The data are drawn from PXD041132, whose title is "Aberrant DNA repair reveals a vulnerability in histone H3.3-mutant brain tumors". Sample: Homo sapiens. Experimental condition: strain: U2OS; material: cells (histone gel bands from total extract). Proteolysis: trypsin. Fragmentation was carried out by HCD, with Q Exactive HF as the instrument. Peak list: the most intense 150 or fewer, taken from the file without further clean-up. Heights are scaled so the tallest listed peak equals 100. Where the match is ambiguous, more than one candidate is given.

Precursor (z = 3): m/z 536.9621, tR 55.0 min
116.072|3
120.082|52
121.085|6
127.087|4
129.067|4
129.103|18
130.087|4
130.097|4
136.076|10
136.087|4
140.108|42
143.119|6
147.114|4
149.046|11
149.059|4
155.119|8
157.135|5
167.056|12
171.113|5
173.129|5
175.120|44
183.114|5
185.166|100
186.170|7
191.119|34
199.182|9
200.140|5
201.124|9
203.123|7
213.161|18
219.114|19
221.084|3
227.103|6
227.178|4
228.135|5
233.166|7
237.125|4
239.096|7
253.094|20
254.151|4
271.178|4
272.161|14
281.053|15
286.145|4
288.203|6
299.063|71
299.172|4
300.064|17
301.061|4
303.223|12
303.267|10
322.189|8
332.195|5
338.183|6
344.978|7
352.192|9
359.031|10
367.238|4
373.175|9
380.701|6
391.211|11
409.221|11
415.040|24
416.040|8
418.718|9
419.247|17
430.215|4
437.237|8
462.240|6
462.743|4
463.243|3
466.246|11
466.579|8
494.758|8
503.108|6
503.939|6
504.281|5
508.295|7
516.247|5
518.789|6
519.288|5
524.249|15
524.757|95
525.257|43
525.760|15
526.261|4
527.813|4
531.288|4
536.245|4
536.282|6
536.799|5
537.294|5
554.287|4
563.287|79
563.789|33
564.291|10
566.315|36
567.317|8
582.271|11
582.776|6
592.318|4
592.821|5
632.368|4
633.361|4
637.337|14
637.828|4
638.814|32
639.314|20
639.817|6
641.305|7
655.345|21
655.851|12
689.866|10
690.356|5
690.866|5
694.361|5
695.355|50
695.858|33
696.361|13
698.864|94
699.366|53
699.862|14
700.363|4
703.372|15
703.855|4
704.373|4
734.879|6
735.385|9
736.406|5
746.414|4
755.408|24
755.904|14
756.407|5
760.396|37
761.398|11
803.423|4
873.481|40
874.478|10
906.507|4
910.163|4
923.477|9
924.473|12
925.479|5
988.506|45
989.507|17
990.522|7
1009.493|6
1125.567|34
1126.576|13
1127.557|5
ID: VISK[+56.0262]HDLGHFMLR - very likely, 90%
Mods: propionylation on K4; Chemical formula: C73H117N21O18S; Monoisotopic mass: 1607.8606 Da; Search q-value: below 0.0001; Species: Homo sapiens; Stretches of unproven order: none
Fragment matches:
185.166 → a2
698.864 → y11^2
563.287 → y9^2
699.366 → y11^2 iso1
120.082 → Imm-F
988.506 → y8
175.120 → y1
873.481 → y7
760.396 → y6
566.315 → y4
1125.567 → y9
563.789 → y9^2 iso1
755.408 → y12^2
655.345 → y10^2
253.094 → int(HD)
213.161 → b2
419.247 → y3
989.507 → y8 iso1
524.249 → int(SK[+56.0262]HD)
703.372 → y5
755.904 → y12^2 iso1
699.862 → y11^2 iso2
272.161 → int(SK[+56.0262])
1126.576 → y9 iso1
655.851 → y10^2 iso1
466.246 → y11^3
409.221 → int(SK[+56.0262]H)
391.211 → int(SK[+56.0262]H-H2O)
761.398 → y6 iso1
689.866 → y11-H2O^2
564.291 → y9^2 iso2
874.478 → y7 iso1
201.124 → int(IS)
352.192 → y5^2
494.758 → y8^2
567.317 → y4 iso1
466.579 → y11^3 iso1
437.237 → y10^3
322.189 → int(K[+56.0262]H)
186.170 → a2 iso1
288.203 → y2
121.085 → Imm-F iso1
503.939 → y12^3
143.119 → int(LG-CO)
380.701 → y6^2
736.406 → b6
690.356 → y11-NH3^2
183.114 → int(IS-H2O)
171.113 → int(LG)
173.129 → int(IS-CO)
756.407 → y12^2 iso2
704.373 → y5 iso1
554.287 → y9-H2O^2
700.363 → y11^2 iso3
254.151 → int(SK[+56.0262]-H2O)
271.178 → y2-NH3
906.507 → b8
531.288 → prec-NH3^3